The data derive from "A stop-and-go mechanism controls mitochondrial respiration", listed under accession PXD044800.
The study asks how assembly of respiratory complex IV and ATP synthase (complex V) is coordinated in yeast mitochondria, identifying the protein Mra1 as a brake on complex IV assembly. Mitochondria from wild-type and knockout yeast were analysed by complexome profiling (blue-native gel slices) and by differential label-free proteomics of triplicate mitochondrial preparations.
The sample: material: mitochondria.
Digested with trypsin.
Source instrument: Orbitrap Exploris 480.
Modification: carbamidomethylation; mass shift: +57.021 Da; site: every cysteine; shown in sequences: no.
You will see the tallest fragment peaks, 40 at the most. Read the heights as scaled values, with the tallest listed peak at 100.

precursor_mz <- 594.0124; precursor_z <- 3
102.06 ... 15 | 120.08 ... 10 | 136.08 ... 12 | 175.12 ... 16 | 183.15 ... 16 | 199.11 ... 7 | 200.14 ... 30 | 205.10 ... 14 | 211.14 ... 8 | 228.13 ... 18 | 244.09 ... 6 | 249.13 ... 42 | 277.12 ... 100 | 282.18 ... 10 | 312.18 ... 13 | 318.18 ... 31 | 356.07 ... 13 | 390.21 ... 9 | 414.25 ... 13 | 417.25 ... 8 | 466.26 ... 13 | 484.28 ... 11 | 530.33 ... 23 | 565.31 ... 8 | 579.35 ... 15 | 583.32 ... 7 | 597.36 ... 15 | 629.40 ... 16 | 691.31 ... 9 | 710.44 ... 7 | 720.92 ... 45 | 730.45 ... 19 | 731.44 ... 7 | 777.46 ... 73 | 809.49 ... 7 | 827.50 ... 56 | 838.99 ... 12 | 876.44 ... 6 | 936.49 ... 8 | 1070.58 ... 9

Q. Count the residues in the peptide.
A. The peptide is 16 residues long.

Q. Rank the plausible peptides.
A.
1. PIATTILNEPTVIIER | 99%

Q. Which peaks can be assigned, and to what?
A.
175.12: y1
417.25: y3
530.33: y4
629.40: y5
730.45: y6
827.50: y7
414.25: y7^2
1070.58: y9
211.14: b2
282.18: b3
484.28: b5
597.36: b6
710.44: b7
809.49: y7-H2O
466.26: b5-H2O
579.35: b6-H2O
936.49: b9-NH3
183.15: a2
102.06: imm. E